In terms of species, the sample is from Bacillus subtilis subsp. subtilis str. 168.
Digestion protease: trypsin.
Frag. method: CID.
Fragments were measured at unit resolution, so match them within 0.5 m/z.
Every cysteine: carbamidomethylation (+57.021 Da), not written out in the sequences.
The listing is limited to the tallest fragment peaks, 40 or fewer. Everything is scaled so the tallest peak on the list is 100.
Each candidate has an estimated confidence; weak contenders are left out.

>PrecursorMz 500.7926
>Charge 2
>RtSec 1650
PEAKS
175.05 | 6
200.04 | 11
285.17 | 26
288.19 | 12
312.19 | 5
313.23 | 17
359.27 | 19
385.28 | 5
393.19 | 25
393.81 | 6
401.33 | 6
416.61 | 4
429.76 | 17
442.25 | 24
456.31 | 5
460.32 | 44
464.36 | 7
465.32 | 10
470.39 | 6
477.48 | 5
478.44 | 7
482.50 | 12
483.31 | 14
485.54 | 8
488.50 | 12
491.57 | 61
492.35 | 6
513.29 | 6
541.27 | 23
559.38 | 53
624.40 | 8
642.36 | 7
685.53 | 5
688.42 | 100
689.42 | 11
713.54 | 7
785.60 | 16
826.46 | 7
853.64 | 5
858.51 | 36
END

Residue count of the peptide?
10 residues in total.

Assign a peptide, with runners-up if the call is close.
1. AAGLEVTAIR [99%]

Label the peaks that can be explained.
175.05,y1
200.04,b3
285.17,a4
288.19,y2
313.23,b4
359.27,y3
401.33,y7++
429.76,y8++
442.25,b5
456.31,y9-H2O++
460.32,y4
465.32,y9++
491.57,precursor-H2O++
513.29,a6
541.27,b6
559.38,y5
624.40,b7-H2O
642.36,b7
688.42,y6
689.42,y6 M+1
713.54,b8
826.46,b9
858.51,y8

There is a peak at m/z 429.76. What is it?
m/z 429.76 is y8++: the last 8 residues (GLEVTAIR), charge 2+.

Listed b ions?
b3, b4, b5, b6, b7, b8 and b9.

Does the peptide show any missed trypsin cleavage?
No.